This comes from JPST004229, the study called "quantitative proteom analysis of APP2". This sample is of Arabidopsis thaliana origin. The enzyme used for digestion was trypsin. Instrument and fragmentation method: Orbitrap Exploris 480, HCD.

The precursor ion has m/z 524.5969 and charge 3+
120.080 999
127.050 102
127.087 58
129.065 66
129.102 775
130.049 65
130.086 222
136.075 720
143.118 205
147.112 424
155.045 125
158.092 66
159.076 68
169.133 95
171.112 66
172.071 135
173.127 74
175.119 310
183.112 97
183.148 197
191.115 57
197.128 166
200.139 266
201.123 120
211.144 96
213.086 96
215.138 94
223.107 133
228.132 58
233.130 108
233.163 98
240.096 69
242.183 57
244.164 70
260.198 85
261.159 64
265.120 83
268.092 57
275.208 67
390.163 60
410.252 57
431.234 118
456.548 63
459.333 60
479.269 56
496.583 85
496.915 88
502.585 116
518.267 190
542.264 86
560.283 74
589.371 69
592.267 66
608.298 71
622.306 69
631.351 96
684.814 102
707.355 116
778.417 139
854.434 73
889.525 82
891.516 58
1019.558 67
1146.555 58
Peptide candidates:
* NLTPYEFVEGM[Oxidation]KK 0.99
Formula: C71H110N16O22S; Precursor mass error: -0.8 ppm; Bonds covered: 8 of 12; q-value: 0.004; Precursor neutral mass: 1570.769 Da
Fragment matches: imm. F at 120.080; y1-H2O at 129.102; y1-NH3 at 130.086; imm. Y at 136.075; y1 at 147.112; a2 at 200.139; b2 at 228.132; y2 at 275.208; PYE internal at 390.163; y4 at 479.269; y5 at 608.298; y10²⁺ at 622.306; y7 at 854.434; y9 at 1146.555